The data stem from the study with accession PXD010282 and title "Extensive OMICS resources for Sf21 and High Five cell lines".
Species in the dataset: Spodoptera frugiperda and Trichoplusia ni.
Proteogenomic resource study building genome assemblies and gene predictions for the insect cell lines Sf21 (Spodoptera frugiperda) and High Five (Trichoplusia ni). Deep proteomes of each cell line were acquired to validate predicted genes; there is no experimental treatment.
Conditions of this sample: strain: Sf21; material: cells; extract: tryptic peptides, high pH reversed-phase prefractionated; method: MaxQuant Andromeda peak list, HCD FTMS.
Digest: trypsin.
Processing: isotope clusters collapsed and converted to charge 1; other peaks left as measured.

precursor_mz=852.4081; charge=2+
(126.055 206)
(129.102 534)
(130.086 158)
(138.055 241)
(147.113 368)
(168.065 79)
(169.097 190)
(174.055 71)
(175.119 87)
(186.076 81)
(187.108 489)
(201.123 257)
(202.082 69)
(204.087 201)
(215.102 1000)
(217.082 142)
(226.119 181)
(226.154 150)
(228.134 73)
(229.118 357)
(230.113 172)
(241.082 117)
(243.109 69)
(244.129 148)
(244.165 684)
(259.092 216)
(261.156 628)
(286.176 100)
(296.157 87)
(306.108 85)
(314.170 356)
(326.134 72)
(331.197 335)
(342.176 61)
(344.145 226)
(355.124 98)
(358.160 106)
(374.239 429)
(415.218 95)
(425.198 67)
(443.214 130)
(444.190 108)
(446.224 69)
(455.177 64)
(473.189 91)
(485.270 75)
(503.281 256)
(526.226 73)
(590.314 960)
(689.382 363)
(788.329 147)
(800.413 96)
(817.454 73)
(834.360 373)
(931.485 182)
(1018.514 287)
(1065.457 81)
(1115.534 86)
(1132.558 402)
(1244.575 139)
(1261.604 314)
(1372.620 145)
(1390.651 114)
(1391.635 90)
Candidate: VDVEQ[Deamidated]NSNQVSELNK [90%]; else VDVEQN[Deamidated]SNQVSELNK [10%]
Modifications: deamidation on Q5
Precursor error: +0.4 ppm
Bonds covered: 12 of 14
Residues whose order the peaks leave open: V1-D2, N8-Q9
Matched peaks (best match): b2 (215.102), y5 (590.314), y2 (261.156), y1-H2O (129.102), a2 (187.108), y3 (374.239), y10 (1132.558), y1 (147.113), y6 (689.382), int(VE) (229.118), b3 (314.170), y11 (1261.604), y9 (1018.514), int(VE-CO) (201.123), y4 (503.281), int(DVE) (344.145), int(EQ[Deamidated]) (259.092), y8 (931.485), y1-NH3 (130.086), y2-NH3 (244.129), y12-H2O (1372.620), int(SE) (217.082), y11-NH3 (1244.575), b4 (443.214), int(EQ[Deamidated]-H2O) (241.082), y12 (1390.651), int(VEQ[Deamidated]) (358.160), a3 (286.176), y7-NH3 (800.413), a4 (415.218), int(DVEQ[Deamidated]) (473.189), b3-H2O (296.157), y10-NH3 (1115.534), y4-H2O (485.270), int(QV) (228.134), int(DVE-H2O) (326.134), int(NQ) (243.109), int(NS) (202.082), int(NQV) (342.176)